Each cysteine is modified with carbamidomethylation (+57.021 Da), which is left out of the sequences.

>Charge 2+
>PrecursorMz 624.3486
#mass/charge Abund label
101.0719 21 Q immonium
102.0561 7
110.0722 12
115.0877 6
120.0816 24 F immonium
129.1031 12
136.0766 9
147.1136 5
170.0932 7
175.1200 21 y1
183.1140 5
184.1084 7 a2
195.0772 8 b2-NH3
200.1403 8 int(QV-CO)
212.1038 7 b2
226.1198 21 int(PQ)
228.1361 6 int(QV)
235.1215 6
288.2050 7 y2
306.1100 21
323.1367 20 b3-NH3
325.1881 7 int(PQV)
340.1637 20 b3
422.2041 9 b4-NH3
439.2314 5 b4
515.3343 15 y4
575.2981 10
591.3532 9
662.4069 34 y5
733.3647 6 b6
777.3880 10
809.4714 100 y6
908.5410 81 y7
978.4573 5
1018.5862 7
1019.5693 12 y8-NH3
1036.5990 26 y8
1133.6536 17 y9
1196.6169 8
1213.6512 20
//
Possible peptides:
- NPQVFFQVLR, probability 99%
Modifications: none
Calculated monoisotopic mass: 1246.6822 Da
Precursor mass error: +0.3 ppm
Bonds covered: 8 of 9
Neutral mass: 1246.683 Da
Order not shown by the fragments: Q7-V8

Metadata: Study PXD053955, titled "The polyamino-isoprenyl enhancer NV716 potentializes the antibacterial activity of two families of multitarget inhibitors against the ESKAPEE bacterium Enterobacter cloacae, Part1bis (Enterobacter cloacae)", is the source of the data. The sample material stems from Enterobacter cloacae. Experimental condition: strain: ATCC 23355; material: cell lysate; extract: streptavidin enrichment of click-labelled proteins. The proteins had been digested by trypsin. For these measurements the instrument was Q Exactive Plus. These are deconvoluted peaks, so an ion of higher charge, the precursor included, can appear at its 1+ m/z.